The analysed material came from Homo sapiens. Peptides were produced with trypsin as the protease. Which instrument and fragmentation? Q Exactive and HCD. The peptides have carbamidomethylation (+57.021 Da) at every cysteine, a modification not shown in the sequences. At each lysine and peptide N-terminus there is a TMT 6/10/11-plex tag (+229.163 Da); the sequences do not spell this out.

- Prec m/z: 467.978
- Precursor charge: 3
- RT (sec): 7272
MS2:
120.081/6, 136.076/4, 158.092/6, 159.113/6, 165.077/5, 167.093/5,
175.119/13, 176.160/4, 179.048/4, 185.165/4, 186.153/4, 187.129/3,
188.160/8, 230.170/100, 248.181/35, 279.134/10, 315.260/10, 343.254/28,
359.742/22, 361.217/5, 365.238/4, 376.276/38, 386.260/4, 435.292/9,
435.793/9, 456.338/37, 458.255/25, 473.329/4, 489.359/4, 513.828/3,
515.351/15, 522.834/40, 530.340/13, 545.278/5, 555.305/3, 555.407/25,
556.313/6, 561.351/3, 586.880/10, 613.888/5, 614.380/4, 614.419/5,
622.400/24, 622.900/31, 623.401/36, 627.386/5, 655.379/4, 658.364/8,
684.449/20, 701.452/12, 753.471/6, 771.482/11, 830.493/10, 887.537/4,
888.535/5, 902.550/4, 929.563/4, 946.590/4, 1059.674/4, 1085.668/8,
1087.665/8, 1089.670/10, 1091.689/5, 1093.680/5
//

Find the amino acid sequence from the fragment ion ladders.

With m/z 467.978 and charge 3+, the precursor has a neutral mass of 1400.912 Da.

y ladder (C-terminus first), start = water + proton (19.018):
y1 376.276: +357.258 = K(+229.16)
y? 946.590: +570.314 = a gap (residues unknown)
y? 1059.674: +113.084 = L/I
Difference between MH+ and the last y ion: 342.25 = L/I with the terminal +229.16

The b ions, taken from the N-terminus, build up from a proton (1.007):
b1 343.254: +342.247 = L/I with the terminal +229.16
b2 456.338: +113.084 = L/I
b3 555.407: +99.069 = V
b4 684.449: +129.042 = E
b5 771.482: +87.033 = S
From the last b ion to the whole peptide (MH+ - H2O): 612.43 = a gap (residues unknown)

Joining the ladders at b 771.482 and y 376.276: 255.17 = possibly R + V (order not shown)

These singly charged ions give only part of the sequence: LLVES[gap 255.17]K. L is written for L/I.

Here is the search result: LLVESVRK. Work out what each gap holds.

255.17 Da is VR, whose residues add up to 255.170.
Peptide mass: 1400.912 Da (calculated).

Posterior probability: 99%
Peaks accounted for: 230.170: intact tag; 315.260: a1; 343.254: b1; 359.742: y4^2+; 376.276: y1; 456.338: b2; 513.828: b7^2+; 515.351: y2-17; 530.340: y7^2+; 555.407: b3; 614.419: y3-17; 684.449: b4; 701.452: y4-17; 753.471: b5-18; 771.482: b5; 830.493: y5-17; 929.563: y6-17; 946.590: y6; 1059.674: y7